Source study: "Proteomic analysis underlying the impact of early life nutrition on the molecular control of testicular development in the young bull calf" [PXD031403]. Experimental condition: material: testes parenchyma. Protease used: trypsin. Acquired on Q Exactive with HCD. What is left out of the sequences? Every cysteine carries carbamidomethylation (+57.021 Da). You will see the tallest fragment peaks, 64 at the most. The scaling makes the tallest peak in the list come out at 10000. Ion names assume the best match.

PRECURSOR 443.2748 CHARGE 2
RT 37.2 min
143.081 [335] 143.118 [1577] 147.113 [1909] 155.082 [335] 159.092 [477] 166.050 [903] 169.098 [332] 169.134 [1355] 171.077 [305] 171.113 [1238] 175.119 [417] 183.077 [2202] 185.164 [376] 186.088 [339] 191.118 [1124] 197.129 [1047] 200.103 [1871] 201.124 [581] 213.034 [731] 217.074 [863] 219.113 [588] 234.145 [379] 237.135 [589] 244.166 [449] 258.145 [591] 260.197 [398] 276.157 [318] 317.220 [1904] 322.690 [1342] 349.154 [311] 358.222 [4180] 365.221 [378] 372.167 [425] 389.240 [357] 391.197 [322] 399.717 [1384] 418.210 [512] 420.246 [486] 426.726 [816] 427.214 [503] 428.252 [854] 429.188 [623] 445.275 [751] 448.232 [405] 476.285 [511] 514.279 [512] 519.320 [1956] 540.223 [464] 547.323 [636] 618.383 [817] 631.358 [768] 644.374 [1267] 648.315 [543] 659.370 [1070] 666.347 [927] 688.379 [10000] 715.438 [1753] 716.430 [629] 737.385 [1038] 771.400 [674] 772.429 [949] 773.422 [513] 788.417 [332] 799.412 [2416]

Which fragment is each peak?
143.12 a2
147.11 y1
171.11 b2
234.15 y2
358.22 y7²⁺
420.25 y4
519.32 y5
618.38 y6
715.44 y7

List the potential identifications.
1. AVPVVSVSK	secure, 99%

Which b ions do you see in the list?
b2.